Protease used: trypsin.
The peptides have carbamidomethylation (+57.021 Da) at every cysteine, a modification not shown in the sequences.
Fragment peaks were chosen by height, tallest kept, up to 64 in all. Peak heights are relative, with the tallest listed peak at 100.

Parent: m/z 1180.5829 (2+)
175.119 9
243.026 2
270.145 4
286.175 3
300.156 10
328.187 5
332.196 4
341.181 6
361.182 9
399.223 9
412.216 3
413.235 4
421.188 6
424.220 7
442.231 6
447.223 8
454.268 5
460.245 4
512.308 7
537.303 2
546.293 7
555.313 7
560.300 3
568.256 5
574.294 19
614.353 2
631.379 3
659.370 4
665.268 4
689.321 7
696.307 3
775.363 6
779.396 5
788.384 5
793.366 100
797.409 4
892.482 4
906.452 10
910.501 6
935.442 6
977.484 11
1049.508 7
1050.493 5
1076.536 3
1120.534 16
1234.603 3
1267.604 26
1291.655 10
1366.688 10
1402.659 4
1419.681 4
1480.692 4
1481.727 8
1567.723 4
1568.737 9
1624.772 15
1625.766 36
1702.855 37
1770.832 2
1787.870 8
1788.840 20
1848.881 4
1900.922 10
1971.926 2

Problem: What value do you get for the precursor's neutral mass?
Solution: Evaluating 2 × (m/z − 1.00728) gives 2359.151 Da.

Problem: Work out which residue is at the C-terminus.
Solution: Arginine (R).

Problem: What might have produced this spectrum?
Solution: TSVTALYGSNVFANFVDNVADR
Conf.: 99%

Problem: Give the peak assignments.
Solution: 175.119 (y1), 270.145 (b3-H2O), 286.175 (TAL internal), 361.182 (y3), 442.231 (b5-H2O), 460.245 (b5), 555.313 (b6-H2O), 574.294 (y5), 689.321 (y6), 775.363 (y14-H2O++), 788.384 (y7), 935.442 (y8), 977.484 (y18-H2O++), 1049.508 (y9), 1076.536 (b11-NH3), 1120.534 (y10), 1267.604 (y11), 1366.688 (y12), 1480.692 (y13), 1567.723 (y14), 1624.772 (y15), 1770.832 (y16-NH3), 1787.870 (y16), 1900.922 (b18), 1971.926 (y18)
Likely co-fragmented peptide: VLDALFPSVQGGTVAIPGAFGCGK, charge 2, m/z 1181.12; its peaks: 328.187 (b3), 399.223 (b4), 421.188 (y4), 512.308 (b5), 568.256 (y5), 793.366 (y8), 906.452 (y9), 1702.855 (y18)